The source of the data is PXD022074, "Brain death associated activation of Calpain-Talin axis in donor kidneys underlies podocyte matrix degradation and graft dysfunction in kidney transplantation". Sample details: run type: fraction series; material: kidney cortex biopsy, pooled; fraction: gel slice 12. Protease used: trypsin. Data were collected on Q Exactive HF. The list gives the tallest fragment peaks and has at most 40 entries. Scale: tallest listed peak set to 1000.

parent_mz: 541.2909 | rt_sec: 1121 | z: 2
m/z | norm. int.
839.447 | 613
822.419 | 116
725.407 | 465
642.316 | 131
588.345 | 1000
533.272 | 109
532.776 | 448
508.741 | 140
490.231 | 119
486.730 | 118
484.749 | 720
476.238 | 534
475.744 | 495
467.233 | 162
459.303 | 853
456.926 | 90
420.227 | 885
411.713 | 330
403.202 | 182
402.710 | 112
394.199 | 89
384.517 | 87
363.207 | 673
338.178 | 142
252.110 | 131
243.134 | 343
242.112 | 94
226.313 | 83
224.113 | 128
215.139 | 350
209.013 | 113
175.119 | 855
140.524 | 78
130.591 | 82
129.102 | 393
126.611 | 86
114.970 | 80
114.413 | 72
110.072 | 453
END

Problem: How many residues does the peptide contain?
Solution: Its length is 9 residues.

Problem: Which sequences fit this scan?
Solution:
#1 IENHEGVKR (very strong, 99%)

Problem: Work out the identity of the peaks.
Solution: Imm-H = 110.072, y1 = 175.119, a2 = 215.139, NH-28 internal = 224.113, b2 = 243.134, NH internal = 252.110, y6(2+) = 363.207, y7-17(2+) = 411.713, y7(2+) = 420.227, y4 = 459.303, y8-18(2+) = 475.744, y8-17(2+) = 476.238, y8(2+) = 484.749, precursor-17(2+) = 532.776, y5 = 588.345, y6 = 725.407, y7-17 = 822.419, y7 = 839.447

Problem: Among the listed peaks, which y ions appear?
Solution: y1, y4, y5, y6, y7 and y8.

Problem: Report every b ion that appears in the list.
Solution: b2.

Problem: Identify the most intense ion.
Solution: m/z 588.345 is assigned as y5, that is, the last 5 residues (EGVKR), charge 1+.